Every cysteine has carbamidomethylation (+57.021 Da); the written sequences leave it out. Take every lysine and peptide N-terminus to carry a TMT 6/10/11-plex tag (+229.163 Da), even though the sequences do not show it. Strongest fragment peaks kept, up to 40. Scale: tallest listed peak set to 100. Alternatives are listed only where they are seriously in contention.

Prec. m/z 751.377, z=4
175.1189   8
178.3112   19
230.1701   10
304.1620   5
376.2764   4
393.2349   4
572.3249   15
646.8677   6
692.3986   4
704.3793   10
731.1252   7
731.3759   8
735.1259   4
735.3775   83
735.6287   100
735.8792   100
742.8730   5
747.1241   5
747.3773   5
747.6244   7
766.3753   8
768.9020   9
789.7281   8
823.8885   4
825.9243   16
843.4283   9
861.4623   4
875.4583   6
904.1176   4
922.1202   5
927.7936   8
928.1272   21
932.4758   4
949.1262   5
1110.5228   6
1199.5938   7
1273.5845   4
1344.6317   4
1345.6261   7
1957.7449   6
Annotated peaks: 175.1189 y1 +R; 572.3249 b4; 646.8677 b8^2; 704.3793 b9^2 +D; 768.9020 b10^2 +E; 825.9243 b11^2 +N; 875.4583 b12^2 +V; 932.4758 b13^2 +N; 735.3775 prec-64^4; 747.1241 prec-17^4; 230.1701 cleaved tag; 735.6287 prec-64^4 isotope; 735.8792 prec-64^4 2nd isotope; 747.3773 prec-17^4 isotope; 747.6244 prec-17^4 2nd isotope
Possible peptides:
  GGLDFTKDDENVNSQPFM[Oxidation]RW[Oxidation]R | 0.30
  GGLDFTKDDENVNSQP[Oxidation]FM[Oxidation]RWR | 0.05
  something else | 0.65
The fragments leave the site open.

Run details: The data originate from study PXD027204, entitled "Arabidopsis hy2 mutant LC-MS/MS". The sample was prepared from Arabidopsis thaliana. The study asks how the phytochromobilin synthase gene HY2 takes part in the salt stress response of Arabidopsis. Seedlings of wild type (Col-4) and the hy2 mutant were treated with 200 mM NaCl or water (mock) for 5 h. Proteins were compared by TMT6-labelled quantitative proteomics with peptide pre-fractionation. Experimental condition: strain: Col-4; material: seedlings; genotype: wild type; medium: half-strength Murashige and Skoog, 1% sucrose, agar; fraction: 5. The proteins were cleaved with trypsin. Tandem mass spectra were obtained on Orbitrap Fusion Lumos by means of HCD fragmentation.